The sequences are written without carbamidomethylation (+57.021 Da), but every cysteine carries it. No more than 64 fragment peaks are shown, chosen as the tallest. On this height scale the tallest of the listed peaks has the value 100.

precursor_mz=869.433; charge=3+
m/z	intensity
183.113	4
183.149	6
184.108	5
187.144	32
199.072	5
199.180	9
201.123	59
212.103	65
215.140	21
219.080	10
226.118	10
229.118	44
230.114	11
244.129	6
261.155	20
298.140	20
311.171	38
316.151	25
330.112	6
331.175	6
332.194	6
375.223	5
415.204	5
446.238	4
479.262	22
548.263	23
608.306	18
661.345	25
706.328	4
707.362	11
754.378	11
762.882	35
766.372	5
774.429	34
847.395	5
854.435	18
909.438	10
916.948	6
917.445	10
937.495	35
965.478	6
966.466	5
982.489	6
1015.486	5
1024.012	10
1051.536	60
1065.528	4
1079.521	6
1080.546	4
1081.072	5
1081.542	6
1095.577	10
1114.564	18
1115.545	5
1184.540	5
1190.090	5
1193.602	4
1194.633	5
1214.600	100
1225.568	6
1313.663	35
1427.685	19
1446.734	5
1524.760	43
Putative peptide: VESMLTLNSANHDVLQFVEFANK (prob. 99%)
Modified residues: none
Formula: C115H180N30O37S
Backbone bonds with an ion: 15 of 22
Protein: Alpha-macroglobulin receptor-binding domain-containing protein (DPMN_108714, A0A9D4K9B6)
Protein positions: 131-153
Organism: Dreissena polymorpha
Precursor neutral mass: 2605.277 Da
Interpreted peaks: 201.123 (a2) | 229.118 (b2) | 244.129 (y2-NH3) | 261.155 (y2) | 298.140 (b3-H2O) | 316.151 (b3) | 332.194 (y3) | 479.262 (y4) | 608.306 (y5) | 707.362 (y6) | 854.435 (y7) | 916.948 (y16++) | 917.445 (y16++ 13C) | 965.478 (y8-NH3) | 982.489 (y8) | 1015.486 (y18-NH3++) | 1024.012 (y18++) | 1080.546 (y19++) | 1095.577 (y9) | 1194.633 (y10) | 1446.734 (y12)
Another precursor seems to contribute: TLPNVYNYLINCVR (2+), giving 215.140 (b2) | 548.263 (y4) | 661.345 (y5) | 774.429 (y6) | 937.495 (y7) | 1051.536 (y8) | 1214.600 (y9) | 1313.663 (y10) | 1524.760 (y12)

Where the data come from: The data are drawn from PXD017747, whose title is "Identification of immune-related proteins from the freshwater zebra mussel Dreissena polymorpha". Sample source (organism): Dreissena polymorpha. Digestion was done with trypsin. The mass spectrometer used for acquisition was Q Exactive HF.